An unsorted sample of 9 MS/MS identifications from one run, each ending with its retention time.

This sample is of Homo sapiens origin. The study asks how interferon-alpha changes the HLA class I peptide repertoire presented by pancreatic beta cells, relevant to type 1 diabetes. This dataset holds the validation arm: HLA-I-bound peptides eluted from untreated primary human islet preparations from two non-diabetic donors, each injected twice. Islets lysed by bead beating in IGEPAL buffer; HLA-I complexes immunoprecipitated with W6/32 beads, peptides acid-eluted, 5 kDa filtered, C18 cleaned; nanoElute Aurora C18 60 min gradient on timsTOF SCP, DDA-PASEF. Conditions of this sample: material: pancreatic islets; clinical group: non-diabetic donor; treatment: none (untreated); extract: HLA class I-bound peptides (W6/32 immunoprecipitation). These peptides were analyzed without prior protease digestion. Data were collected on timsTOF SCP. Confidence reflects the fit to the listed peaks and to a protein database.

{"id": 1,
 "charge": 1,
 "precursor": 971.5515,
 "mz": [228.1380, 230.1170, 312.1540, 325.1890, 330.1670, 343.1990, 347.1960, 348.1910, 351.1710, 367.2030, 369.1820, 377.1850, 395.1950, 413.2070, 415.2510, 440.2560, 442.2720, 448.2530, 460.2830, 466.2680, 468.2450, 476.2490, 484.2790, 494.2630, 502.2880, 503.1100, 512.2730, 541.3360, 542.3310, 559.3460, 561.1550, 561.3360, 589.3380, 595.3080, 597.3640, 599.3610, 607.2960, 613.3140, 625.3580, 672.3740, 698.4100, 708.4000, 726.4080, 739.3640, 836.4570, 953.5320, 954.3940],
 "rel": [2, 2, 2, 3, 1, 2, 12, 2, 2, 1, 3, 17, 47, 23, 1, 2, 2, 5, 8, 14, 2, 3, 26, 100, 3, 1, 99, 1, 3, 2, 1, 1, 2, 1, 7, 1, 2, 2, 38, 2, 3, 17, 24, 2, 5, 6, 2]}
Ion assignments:
m/z 347.20: y3
m/z 460.28: y4
m/z 559.35: y5
m/z 312.15: b3
m/z 413.21: b4
m/z 512.27: b5
m/z 625.36: b6
m/z 726.41: b7
m/z 228.14: y2-H2O
m/z 442.27: y4-H2O
m/z 541.34: y5-H2O
m/z 542.33: y5-NH3
m/z 395.20: b4-H2O
m/z 494.26: b5-H2O
m/z 708.40: b7-H2O
m/z 836.46: b8-H2O
m/z 484.28: a5
m/z 597.36: a6
m/z 698.41: a7
m/z 953.53: precursor-H2O
m/z 230.12: internal-TQ
m/z 325.19: internal-ITQ-H2O
m/z 343.20: internal-ITQ
m/z 415.25: internal-TVIT
Call: [-17.0265]-QLSTVITQV
Estimated probability: 0.90
Close rivals: SEPVVITIN, probability 0.10
The evidence is split between these peptides.
Retention time: 69.4 min

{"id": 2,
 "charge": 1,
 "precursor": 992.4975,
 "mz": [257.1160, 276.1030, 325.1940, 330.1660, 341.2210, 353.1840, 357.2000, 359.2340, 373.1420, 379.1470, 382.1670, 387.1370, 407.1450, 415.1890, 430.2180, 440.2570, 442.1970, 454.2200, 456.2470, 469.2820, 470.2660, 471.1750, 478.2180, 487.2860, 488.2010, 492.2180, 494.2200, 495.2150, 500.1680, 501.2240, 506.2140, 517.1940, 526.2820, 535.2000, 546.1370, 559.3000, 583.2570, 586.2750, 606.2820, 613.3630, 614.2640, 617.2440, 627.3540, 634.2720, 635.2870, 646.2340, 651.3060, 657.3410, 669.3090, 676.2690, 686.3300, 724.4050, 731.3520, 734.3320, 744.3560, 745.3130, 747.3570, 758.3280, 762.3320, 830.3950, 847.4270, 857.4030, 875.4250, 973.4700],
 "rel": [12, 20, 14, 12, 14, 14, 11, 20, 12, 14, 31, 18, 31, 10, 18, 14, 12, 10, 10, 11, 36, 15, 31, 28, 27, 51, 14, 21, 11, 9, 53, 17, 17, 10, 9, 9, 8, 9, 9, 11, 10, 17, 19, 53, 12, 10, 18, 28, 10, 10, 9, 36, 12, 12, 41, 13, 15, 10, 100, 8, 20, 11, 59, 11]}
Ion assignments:
m/z 359.23: y3
m/z 487.29: y4
m/z 276.10: b3
m/z 407.15: b4
m/z 506.21: b5
m/z 634.27: b6
m/z 762.33: b7
m/z 875.43: b8
m/z 341.22: y3-H2O
m/z 469.28: y4-H2O
m/z 470.27: y4-NH3
m/z 488.20: b5-H2O
m/z 617.24: b6-NH3
m/z 745.31: b7-NH3
m/z 857.40: b8-H2O
m/z 379.15: a4
m/z 478.22: a5
m/z 606.28: a6
m/z 734.33: a7
m/z 847.43: a8
Call: SMGMVQQLV
Estimated probability: 0.99
Retention time: 52.7 min

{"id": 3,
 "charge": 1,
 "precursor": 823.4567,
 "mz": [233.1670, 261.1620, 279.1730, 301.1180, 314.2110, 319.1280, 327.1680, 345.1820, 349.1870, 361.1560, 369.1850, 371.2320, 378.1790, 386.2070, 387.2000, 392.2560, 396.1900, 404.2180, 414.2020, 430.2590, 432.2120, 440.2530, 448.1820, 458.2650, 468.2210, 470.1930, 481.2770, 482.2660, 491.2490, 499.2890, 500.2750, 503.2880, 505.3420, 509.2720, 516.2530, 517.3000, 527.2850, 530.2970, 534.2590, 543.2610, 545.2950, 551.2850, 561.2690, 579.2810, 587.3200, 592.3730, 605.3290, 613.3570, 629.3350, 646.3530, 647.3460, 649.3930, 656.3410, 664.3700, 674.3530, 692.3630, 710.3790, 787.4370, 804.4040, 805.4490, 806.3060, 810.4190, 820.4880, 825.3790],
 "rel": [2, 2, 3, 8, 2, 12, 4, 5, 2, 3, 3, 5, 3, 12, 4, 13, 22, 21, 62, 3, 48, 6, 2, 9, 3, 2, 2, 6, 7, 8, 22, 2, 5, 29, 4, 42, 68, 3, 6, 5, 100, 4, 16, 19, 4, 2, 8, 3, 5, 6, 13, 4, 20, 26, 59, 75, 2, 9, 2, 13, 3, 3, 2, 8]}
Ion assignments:
m/z 279.17: y2
m/z 392.26: y3
m/z 505.34: y4
m/z 592.37: y5
m/z 649.39: y6
m/z 319.13: b4
m/z 432.21: b5
m/z 545.30: b6
m/z 692.36: b7
m/z 261.16: y2-H2O
m/z 301.12: b4-H2O
m/z 414.20: b5-H2O
m/z 527.29: b6-H2O
m/z 674.35: b7-H2O
m/z 404.22: a5
m/z 517.30: a6
m/z 664.37: a7
m/z 805.45: precursor-H2O
m/z 314.21: internal-SIL
m/z 345.18: internal-SGSI
m/z 371.23: internal-GSIL
Call: SSGSILFL
Estimated probability: 0.95
Retention time: 65.9 min

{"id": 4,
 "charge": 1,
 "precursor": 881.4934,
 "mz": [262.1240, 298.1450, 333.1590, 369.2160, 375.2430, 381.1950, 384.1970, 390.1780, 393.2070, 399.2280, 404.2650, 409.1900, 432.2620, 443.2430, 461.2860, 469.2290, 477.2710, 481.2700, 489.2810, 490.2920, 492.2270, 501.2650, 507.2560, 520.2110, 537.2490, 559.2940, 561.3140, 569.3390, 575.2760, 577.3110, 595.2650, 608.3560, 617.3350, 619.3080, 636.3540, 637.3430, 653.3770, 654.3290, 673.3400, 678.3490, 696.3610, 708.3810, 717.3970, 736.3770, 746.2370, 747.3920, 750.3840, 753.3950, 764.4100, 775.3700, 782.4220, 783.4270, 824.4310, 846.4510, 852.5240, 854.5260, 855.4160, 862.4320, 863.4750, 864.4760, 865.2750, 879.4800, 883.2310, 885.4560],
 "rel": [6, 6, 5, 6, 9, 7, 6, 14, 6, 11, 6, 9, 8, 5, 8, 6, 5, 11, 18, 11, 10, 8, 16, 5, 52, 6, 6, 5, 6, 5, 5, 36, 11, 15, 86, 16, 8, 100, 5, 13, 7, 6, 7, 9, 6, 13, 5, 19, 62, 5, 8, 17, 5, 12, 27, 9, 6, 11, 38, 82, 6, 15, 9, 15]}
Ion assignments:
m/z 393.21: y3
m/z 507.26: y5
m/z 654.33: y6
m/z 753.40: y7
m/z 375.24: b3
m/z 432.26: b4
m/z 489.28: b5
m/z 636.35: b6
m/z 764.41: b7
m/z 736.38: y7-NH3
m/z 747.39: b7-NH3
m/z 404.27: a4
m/z 461.29: a5
m/z 608.36: a6
m/z 863.48: precursor-H2O
m/z 864.48: precursor-NH3
m/z 262.12: internal-FGG
m/z 333.16: internal-GFQ
m/z 390.18: internal-GGFQ
m/z 409.19: internal-FGGF
m/z 490.29: b5 isotope
Call: KVFGGFQV
Estimated probability: 0.99
Retention time: 41.8 min

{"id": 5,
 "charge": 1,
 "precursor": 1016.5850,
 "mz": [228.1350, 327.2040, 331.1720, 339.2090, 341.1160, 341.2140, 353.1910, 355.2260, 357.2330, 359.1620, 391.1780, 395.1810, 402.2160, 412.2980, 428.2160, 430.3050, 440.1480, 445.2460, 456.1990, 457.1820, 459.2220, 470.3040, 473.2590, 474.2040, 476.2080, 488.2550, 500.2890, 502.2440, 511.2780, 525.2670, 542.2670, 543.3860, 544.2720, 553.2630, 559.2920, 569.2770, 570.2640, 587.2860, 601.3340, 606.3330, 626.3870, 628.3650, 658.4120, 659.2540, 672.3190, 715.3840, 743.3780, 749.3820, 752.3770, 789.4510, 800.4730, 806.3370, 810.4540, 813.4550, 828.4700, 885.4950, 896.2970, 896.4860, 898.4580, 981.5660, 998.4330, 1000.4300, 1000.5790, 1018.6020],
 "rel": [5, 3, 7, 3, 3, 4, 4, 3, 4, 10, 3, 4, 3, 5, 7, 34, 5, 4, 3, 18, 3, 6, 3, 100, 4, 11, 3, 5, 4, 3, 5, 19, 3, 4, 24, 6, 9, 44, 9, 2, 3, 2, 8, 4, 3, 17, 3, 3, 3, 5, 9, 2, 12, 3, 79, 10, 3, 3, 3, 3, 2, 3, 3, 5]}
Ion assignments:
m/z 430.31: y4
m/z 543.39: y5
m/z 658.41: y6
m/z 789.45: y7
m/z 228.14: b2
m/z 474.20: b4
m/z 587.29: b5
m/z 715.38: b6
m/z 828.47: b7
m/z 885.50: b8
m/z 412.30: y4-H2O
m/z 456.20: b4-H2O
m/z 457.18: b4-NH3
m/z 569.28: b5-H2O
m/z 570.26: b5-NH3
m/z 810.45: b7-H2O
m/z 559.29: a5
m/z 800.47: a7
m/z 470.30: internal-DIKI
m/z 488.26: internal-MDIK
Call: NLMDIKIGL
Estimated probability: 0.95
Retention time: 59.6 min

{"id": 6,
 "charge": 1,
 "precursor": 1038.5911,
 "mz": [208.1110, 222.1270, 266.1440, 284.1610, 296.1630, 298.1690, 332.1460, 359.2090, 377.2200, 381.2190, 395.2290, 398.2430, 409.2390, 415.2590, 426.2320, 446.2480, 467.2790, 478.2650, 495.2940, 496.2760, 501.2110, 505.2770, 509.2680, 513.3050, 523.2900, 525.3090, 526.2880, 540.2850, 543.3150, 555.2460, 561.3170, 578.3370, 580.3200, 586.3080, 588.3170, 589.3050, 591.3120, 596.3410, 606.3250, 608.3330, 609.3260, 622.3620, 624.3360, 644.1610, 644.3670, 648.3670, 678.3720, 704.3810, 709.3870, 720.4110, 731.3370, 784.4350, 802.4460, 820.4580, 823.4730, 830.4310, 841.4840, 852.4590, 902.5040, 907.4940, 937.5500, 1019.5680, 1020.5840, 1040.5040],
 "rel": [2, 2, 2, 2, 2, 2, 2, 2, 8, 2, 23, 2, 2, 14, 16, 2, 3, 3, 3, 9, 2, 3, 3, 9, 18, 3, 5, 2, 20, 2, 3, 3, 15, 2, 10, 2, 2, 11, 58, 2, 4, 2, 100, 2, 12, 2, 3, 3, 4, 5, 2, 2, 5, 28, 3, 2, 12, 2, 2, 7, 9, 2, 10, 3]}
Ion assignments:
m/z 415.26: y4
m/z 543.32: y5
m/z 644.37: y6
m/z 937.55: y9
m/z 296.16: b3
m/z 395.23: b4
m/z 496.28: b5
m/z 624.34: b6
m/z 820.46: b8
m/z 907.49: b9
m/z 525.31: y5-H2O
m/z 526.29: y5-NH3
m/z 823.47: y8-NH3
m/z 478.27: b5-H2O
m/z 606.33: b6-H2O
m/z 704.38: b7-NH3
m/z 802.45: b8-H2O
m/z 596.34: a6
m/z 1020.58: precursor-H2O
m/z 284.16: internal-PVS
m/z 426.23: internal-PVTQ
m/z 523.29: internal-PPVTQ
m/z 622.36: internal-PVTQPV
Call: TPPVTQPVSL
Estimated probability: 0.99
Retention time: 42.4 min

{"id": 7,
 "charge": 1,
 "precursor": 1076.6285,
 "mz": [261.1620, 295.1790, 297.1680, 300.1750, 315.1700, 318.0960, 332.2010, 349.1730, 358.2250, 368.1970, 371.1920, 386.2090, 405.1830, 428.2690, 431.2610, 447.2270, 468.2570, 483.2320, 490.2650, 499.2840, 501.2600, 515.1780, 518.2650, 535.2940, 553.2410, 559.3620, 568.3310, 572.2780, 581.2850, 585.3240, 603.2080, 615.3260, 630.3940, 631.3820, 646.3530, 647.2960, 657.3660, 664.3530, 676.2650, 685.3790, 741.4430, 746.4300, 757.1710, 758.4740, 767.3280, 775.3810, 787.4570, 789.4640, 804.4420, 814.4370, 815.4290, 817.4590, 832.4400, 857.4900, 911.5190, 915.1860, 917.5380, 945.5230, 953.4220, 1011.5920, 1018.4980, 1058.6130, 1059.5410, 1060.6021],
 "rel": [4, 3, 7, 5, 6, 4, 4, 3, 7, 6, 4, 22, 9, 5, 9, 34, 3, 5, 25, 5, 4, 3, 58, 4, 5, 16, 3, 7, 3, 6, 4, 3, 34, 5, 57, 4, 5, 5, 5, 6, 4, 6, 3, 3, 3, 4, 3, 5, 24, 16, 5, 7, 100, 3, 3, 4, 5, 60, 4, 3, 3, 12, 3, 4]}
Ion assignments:
m/z 431.26: y3
m/z 559.36: y4
m/z 630.39: y5
m/z 261.16: b2
m/z 332.20: b3
m/z 447.23: b4
m/z 518.27: b5
m/z 646.35: b6
m/z 832.44: b7
m/z 945.52: b8
m/z 814.44: b7-H2O
m/z 815.43: b7-NH3
m/z 490.27: a5
m/z 804.44: a7
m/z 917.54: a8
m/z 1058.61: precursor-H2O
m/z 300.18: internal-WI
m/z 315.17: internal-DAK
m/z 371.19: internal-LADA
m/z 386.21: internal-ADAK
m/z 428.27: internal-KWI
Call: FLADAKWIL
Estimated probability: 0.99
Retention time: 61.9 min

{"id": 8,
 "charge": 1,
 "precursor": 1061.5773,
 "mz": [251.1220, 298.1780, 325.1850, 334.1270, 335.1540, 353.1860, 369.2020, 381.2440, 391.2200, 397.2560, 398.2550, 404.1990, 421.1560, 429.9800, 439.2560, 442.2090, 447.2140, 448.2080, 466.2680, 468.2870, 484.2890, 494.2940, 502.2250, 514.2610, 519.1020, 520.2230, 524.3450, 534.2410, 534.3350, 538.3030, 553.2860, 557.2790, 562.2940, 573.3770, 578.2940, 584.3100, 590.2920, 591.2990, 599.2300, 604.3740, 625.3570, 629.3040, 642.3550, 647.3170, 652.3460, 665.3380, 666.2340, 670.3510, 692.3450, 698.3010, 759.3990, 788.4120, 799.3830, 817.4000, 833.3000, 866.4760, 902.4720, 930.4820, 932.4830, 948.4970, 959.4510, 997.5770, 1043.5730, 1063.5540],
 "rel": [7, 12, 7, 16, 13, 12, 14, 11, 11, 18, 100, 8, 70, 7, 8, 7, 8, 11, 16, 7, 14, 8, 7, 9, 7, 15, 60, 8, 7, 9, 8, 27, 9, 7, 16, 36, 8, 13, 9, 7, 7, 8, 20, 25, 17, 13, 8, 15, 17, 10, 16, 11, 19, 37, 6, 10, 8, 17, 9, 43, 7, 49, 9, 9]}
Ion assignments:
m/z 578.29: y4
m/z 665.34: y5
m/z 948.50: y8
m/z 298.18: b3
m/z 397.26: b4
m/z 484.29: b5
m/z 670.35: b6
m/z 817.40: b7
m/z 930.48: b8
m/z 647.32: y5-H2O
m/z 466.27: b5-H2O
m/z 652.35: b6-H2O
m/z 799.38: b7-H2O
m/z 866.48: b8-CH4SO
m/z 997.58: precursor-CH4SO
m/z 1043.57: precursor-H2O
m/z 421.16: internal-SWM[+15.9949]
m/z 447.21: internal-WM[+15.9949]L
m/z 520.22: internal-VSWM[+15.9949]
m/z 534.24: internal-SWM[+15.9949]L
m/z 557.28: internal-PSVSW
Call: LPSVSWM[+15.9949]LL
Estimated probability: 0.99
Retention time: 70.4 min

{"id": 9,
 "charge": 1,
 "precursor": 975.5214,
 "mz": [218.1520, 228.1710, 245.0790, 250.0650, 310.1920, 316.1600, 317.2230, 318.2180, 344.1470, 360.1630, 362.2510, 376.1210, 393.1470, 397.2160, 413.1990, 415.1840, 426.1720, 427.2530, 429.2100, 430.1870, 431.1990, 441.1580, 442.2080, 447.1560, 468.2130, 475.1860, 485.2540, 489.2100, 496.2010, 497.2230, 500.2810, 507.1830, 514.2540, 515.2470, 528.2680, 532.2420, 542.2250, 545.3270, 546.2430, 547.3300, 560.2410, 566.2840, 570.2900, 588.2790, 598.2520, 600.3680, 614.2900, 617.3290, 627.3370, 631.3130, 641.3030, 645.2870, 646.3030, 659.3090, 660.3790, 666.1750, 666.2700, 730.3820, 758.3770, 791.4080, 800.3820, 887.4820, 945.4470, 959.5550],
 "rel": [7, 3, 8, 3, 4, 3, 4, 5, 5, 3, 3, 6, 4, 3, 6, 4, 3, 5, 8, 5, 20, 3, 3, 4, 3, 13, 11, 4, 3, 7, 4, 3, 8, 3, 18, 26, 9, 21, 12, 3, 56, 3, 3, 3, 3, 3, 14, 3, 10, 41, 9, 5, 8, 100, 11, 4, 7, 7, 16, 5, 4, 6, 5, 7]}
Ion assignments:
m/z 218.15: y2
m/z 317.22: y3
m/z 545.33: y5
m/z 660.38: y6
m/z 791.41: y7
m/z 316.16: b3
m/z 431.20: b4
m/z 560.24: b5
m/z 659.31: b6
m/z 758.38: b7
m/z 887.48: y8-NH3
m/z 413.20: b4-H2O
m/z 542.23: b5-H2O
m/z 641.30: b6-H2O
m/z 532.24: a5
m/z 631.31: a6
m/z 730.38: a7
m/z 228.17: internal-VK
m/z 245.08: internal-DE
m/z 344.15: internal-DEV
m/z 360.16: internal-LMD
m/z 376.12: internal-MDE
m/z 475.19: internal-MDEV
m/z 489.21: internal-LMDE
Call: ALMDEVVKA
Estimated probability: 0.99
Retention time: 39.2 min